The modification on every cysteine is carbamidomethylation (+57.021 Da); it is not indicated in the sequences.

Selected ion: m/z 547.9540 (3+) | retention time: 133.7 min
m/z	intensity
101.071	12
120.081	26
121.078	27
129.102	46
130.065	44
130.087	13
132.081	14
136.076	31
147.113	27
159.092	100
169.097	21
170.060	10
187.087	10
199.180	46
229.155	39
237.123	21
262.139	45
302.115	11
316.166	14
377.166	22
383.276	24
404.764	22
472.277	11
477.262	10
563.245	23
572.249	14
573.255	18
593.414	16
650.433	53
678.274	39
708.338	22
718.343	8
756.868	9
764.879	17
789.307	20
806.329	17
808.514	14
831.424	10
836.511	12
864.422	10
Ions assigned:
ion	m/z
Imm-W	159.092
b6+	650.433
a2+	199.180
y1-H2O+	129.102
y2+	262.139
y5+	678.274
y1+	147.113
b3+	383.276
y4+	563.245
y3+	377.166
y11++	708.338
y6-NH3+	789.307
y6+	806.329
y12++	764.879
b5+	593.414
a7+	808.514
y1-NH3+	130.087
b7+	836.511
Imm-Q	101.071
DW internal	302.115
Candidates:
  IIRPIGWQDWDDK [almost certain]
Formula: C76H112N20O21; Intensity explained: 61%; Backbone bonds with an ion: 11 of 12; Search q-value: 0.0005; Neutral mass: 1640.840 Da

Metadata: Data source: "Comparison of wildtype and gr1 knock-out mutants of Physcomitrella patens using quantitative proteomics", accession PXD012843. Derived from Physcomitrium patens. Recorded for this sample: material: protonema; treatment: low light; mixed genotypes: wild type background (plastid roGFP2 sensor line) and gr1 knockout. Digest: trypsin. These are HCD spectra acquired on Q Exactive.